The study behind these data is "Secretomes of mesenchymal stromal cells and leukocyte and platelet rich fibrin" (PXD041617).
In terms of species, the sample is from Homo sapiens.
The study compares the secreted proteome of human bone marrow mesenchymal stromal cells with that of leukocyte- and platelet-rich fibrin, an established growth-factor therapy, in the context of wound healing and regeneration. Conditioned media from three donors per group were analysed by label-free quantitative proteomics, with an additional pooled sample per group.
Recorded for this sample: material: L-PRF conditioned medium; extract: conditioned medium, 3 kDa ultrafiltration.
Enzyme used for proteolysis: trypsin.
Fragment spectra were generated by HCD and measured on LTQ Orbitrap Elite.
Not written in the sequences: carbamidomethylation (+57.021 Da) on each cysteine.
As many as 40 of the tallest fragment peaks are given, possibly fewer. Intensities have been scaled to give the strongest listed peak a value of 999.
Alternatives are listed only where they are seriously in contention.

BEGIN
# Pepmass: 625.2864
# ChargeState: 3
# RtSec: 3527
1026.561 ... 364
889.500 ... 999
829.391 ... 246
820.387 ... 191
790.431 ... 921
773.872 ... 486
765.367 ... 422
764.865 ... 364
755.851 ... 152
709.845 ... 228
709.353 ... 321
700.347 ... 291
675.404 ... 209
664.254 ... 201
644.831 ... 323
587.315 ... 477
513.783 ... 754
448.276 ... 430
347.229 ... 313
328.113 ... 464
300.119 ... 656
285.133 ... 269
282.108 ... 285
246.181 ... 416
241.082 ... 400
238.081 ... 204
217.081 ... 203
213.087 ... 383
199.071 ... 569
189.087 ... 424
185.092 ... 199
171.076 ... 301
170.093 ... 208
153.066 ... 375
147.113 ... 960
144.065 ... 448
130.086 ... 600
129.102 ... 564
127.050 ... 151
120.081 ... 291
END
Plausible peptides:
- DTEEE[Dehydrated]DFHVDQVTTVK	35%
- DTEE[Dehydrated]EDFHVDQVTTVK	35%
- DTE[Dehydrated]EEDFHVDQVTTVK	10%
- DTEEED[Dehydrated]FHVDQVTTVK	5%
Organism: Homo sapiens; Measured neutral mass: 1872.837 Da
Annotated peaks under the best match: imm F at 120.081, y1-H2O at 129.102, y1-NH3 at 130.086, y1 at 147.113, a2 at 189.087, b2-H2O at 199.071, EE[Dehydrated]-CO internal at 213.087, b2 at 217.081, EE[Dehydrated] internal at 241.082, y2 at 246.181, FH internal at 285.133, b3-H2O at 328.113, y3 at 347.229, y4 at 448.276, y9 2+ at 513.783, y10 2+ at 587.315, y11 2+ at 644.831, b11 2+ at 664.254, y6 at 675.404, y12 2+ at 700.347, y13 2+ at 764.865, y13 2+ M+1 at 765.367, y7 at 790.431, y14-H2O 2+ at 820.387, y14 2+ at 829.391, y8 at 889.500, y9 at 1026.561